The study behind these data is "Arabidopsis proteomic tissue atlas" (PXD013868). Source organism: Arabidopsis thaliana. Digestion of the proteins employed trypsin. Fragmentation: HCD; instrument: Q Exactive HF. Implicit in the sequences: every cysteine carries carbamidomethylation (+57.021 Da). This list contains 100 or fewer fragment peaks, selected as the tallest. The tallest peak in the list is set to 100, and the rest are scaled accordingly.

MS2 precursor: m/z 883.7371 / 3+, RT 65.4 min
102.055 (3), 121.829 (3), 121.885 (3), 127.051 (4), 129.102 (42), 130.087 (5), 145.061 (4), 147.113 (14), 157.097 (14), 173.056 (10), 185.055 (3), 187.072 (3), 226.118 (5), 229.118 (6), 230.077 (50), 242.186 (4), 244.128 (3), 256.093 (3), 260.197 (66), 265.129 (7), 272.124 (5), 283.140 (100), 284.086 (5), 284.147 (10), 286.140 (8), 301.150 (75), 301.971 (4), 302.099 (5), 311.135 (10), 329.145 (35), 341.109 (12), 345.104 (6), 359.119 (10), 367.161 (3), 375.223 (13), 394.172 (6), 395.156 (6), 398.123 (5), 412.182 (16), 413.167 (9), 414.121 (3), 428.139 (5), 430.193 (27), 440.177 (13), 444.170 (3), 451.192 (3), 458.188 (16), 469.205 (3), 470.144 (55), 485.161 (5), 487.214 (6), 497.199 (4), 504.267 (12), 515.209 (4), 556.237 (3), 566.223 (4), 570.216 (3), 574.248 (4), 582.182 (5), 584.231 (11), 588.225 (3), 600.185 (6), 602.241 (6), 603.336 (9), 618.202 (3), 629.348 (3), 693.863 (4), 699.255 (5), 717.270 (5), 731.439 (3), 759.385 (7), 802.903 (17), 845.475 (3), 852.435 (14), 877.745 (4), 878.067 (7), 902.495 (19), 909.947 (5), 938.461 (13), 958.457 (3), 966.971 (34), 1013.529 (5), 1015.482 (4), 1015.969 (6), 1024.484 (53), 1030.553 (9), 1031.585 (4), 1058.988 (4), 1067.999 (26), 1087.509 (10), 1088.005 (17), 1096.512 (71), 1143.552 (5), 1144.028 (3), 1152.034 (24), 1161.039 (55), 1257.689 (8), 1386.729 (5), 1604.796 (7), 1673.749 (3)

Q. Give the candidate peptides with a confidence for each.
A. GDGVEGSN[+0.9840]GGDVSMENLQGNKVEDLK, high

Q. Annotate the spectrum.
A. 147.113 = y1, 260.197 = y2, 375.223 = y3, 504.267 = y4, 603.336 = y5, 845.475 = y7, 902.495 = y8, 1030.553 = y9, 1257.689 = y11, 629.348 = y11^2, 1386.729 = y12, 693.863 = y12^2, 759.385 = y13^2, 1604.796 = y14, 802.903 = y14^2, 852.435 = y15^2, 909.947 = y16^2, 938.461 = y17^2, 966.971 = y18^2, 1024.484 = y19^2, 1067.999 = y20^2, 1096.512 = y21^2, 1161.039 = y22^2, 173.056 = b2, 230.077 = b3, 329.145 = b4, 458.188 = b5, 515.209 = b6, 602.241 = b7, 717.270 = b8, 129.102 = y1-H2O, 130.087 = y1-NH3, 242.186 = y2-H2O, 1013.529 = y9-NH3, 958.457 = y18-NH3^2, 1015.482 = y19-H2O^2, 1015.969 = y19-NH3^2, 1058.988 = y20-H2O^2, 1087.509 = y21-H2O^2, 1088.005 = y21-NH3^2, 1152.034 = y22-H2O^2, 311.135 = b4-H2O, 440.177 = b5-H2O, 497.199 = b6-H2O, 584.231 = b7-H2O, 699.255 = b8-H2O, 145.061 = a2, 301.150 = a4, 430.193 = a5, 487.214 = a6, 574.248 = a7, 878.067 = precursor-NH3^3, 157.097 = GV internal, 187.072 = EG internal, 229.118 = VE internal, 272.124 = DGV internal, 286.140 = GVE internal, 345.104 = N[+0.9840]GGD internal, 102.055 = Imm-E

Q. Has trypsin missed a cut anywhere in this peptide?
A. 1, located after K21.

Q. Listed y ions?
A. y1, y2, y3, y4, y5, y7, y8, y9, y11, y12, y13, y14, y15, y16, y17, y18, y19, y20, y21 and y22.

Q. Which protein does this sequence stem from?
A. Transmembrane protein, putative (DUF1216) (At3g28770, Q9LH98), residues 225 to 250 (other genes whose proteins hold it: 2).